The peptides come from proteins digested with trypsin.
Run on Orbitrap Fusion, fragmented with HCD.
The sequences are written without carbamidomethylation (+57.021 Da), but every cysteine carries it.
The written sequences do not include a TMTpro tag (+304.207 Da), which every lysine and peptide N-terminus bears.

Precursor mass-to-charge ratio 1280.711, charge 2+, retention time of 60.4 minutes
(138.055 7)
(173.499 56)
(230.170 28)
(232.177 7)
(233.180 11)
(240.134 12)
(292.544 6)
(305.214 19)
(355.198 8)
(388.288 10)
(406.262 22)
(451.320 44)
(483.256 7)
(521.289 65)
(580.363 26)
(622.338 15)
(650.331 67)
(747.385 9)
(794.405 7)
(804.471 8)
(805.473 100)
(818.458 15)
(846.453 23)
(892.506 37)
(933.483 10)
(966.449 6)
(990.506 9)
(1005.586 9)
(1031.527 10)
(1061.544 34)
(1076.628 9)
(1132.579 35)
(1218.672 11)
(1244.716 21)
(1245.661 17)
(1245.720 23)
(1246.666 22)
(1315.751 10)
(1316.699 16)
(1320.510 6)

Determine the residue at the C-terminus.
Residue: lysine (K).

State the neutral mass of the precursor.
2559.407 Da, found by subtracting 1.00728 from the m/z and multiplying the difference by 2.

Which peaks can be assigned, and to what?
451.320 [y1], 580.363 [y2], 805.473 [y4], 892.506 [y5], 1005.586 [y6], 1076.628 [y7], 1244.716 [y9], 1315.751 [y10], 406.262 [b1], 521.289 [b2], 650.331 [b3], 747.385 [b4], 846.453 [b5], 933.483 [b6], 990.506 [b7], 1061.544 [b8], 1132.579 [b9], 1245.661 [b10], 1316.699 [b11], 622.338 [a3], 818.458 [a5], 240.134 [internal-APA], 483.256 [internal-PVSGAA], 305.214 [whole tag], 1245.720 [y9 M+1], 1246.666 [b10 M+1]

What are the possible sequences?
- TDEPVSGAAIAPAALSPQEK (high, 99%)

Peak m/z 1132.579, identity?
m/z 1132.579: b9, the first 9 residues (TDEPVSGAA), charge 1+.

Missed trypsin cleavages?
None.

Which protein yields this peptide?
Tensin 1 (Tns1, A0A8I6A656), residues 591 to 610.

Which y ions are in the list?
y1, y2, y4, y5, y6, y7, y9 and y10.